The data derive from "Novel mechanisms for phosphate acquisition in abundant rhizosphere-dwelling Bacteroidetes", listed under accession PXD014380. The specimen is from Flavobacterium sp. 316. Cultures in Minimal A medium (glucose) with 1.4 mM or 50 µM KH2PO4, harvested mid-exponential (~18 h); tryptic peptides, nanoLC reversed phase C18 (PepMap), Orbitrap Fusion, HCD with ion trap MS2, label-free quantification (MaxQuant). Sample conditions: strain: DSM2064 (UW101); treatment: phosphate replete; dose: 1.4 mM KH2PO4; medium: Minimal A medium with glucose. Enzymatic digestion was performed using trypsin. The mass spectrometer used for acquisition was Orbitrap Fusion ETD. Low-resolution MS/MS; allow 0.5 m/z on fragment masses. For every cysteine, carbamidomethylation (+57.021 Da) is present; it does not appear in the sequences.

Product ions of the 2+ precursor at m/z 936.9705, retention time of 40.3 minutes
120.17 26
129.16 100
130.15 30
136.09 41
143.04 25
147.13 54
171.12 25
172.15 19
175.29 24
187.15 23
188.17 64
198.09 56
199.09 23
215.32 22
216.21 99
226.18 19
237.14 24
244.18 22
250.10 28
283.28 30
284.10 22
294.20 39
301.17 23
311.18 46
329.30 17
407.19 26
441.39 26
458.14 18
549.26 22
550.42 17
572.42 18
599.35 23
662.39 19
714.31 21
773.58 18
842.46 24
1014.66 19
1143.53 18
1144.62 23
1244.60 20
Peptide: NTIGNETSTIKDASFFK
Estimated confidence: 0.99
Modifications: none | Calculated mass: 1871.9265 Da | Precursor mass error: -0.0 ppm | Share of listed intensity explained: 56% | Cleavages seen: 10 of 16 | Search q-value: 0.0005 | Measured neutral mass: 1871.926 Da | Order taken from the database: N1-T2, G4-E6, S8-I10, A13-S14
Annotated peaks:
ion	m/z
y1 +K	147.13
y2 +F	294.20
y3 +F	441.39
y5 +AS	599.35
y6 +D	714.31
y7 +K	842.46
y10 +STI	1143.53
y10^2	572.42
y11 +T	1244.60
b2 +NT	216.21
b3 +I	329.30
y1-18	129.16
b2-18	198.09
b3-18	311.18
a2	188.17
a3	301.17
Imm-F	120.17